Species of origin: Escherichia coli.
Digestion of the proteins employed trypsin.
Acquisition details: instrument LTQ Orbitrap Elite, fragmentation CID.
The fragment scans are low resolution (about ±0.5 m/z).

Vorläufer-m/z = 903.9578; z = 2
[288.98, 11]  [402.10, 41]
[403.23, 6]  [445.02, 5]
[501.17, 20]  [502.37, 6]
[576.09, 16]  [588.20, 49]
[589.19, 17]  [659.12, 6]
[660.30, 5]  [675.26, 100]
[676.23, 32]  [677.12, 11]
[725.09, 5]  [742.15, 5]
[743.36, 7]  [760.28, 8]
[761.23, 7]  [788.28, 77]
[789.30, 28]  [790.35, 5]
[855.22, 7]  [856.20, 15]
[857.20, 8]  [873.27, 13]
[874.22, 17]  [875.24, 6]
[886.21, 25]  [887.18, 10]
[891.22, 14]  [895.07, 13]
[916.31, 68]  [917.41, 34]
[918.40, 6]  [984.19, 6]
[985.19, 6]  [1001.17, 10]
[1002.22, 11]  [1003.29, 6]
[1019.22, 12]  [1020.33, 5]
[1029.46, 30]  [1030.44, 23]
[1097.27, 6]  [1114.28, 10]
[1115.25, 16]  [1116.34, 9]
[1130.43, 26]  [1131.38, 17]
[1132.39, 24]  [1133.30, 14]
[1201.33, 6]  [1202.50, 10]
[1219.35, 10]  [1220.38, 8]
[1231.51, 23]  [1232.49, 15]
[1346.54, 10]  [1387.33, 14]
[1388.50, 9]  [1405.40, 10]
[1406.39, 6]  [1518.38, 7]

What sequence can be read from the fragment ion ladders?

Since the precursor at m/z 903.9578 has charge 2+, its neutral mass is 1805.901 Da.

y series read C-terminus first; origin at water plus a proton (19.018):
y2 288.98: +269.96 = maybe N + R; order not shown
y3 402.10: +113.12 = L/I
y4 501.17: +99.07 = V
y5 588.20: +87.03 = S
y6 675.26: +87.06 = S
y7 788.28: +113.02 = L/I
y8 916.31: +128.03 = K/Q
y9 1029.46: +113.15 = L/I
y10 1130.43: +100.97 = T
y11 1231.51: +101.08 = T
y12 1346.54: +115.03 = D
From the final y ion to the full peptide (MH+): 460.37 = a gap, left open

b ions: N-terminus first, starting mass one proton (1.007):
b(n) 576.09: +575.08 = a gap, left open
b(n) 677.12: +101.03 = T
b(n) 891.22: +214.10 = maybe D + V, or L/I + T; order not shown
b(n) 1019.22: +128.00 = K/Q
b(n) 1132.39: +113.17 = L/I
b(n) 1219.35: +86.96 = S
b(n) 1405.40: +186.05 = maybe W, or A + D, or E + G, or S + V; order not shown
Remaining mass between the last b ion and MH+ - H2O: 383.50 = a gap, left open

Partial sequence: (460.37 Da)DTTL(K/Q)LSSVL(269.96 Da). Mass does not tell L from I, so L stands for either.

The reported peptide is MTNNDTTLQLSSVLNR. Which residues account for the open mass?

MTNN weighs 460.174, for the gap of 460.37.
NR weighs 270.144, for the gap of 269.96.
The peptide's calculated mass is 1805.894 Da.

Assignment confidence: near certain, 99%
Explained peaks:
m/z 288.98: y2
m/z 402.10: y3
m/z 403.23: y3 M+1
m/z 501.17: y4
m/z 502.37: y4 M+1
m/z 576.09: b5
m/z 588.20: y5
m/z 589.19: y5 M+1
m/z 659.12: b6-H2O
m/z 675.26: y6
m/z 676.23: y6 M+1
m/z 677.12: b6
m/z 760.28: b7-H2O
m/z 788.28: y7
m/z 789.30: y7 M+1
m/z 873.27: b8-H2O
m/z 874.22: b8-NH3
m/z 875.24: b8-NH3 M+1
m/z 891.22: b8
m/z 895.07: p-H2O(2+)
m/z 916.31: y8
m/z 917.41: y8 M+1
m/z 1002.22: b9-NH3
m/z 1003.29: b9-NH3 M+1
m/z 1019.22: b9
m/z 1020.33: b9 M+1
m/z 1029.46: y9
m/z 1030.44: y9 M+1
m/z 1130.43: y10
m/z 1131.38: y10 M+1
m/z 1132.39: b10
m/z 1133.30: b10 M+1
m/z 1201.33: b11-H2O
m/z 1202.50: b11-NH3
m/z 1219.35: b11
m/z 1220.38: b11 M+1
m/z 1231.51: y11
m/z 1232.49: y11 M+1
m/z 1346.54: y12
m/z 1405.40: b13
m/z 1406.39: b13 M+1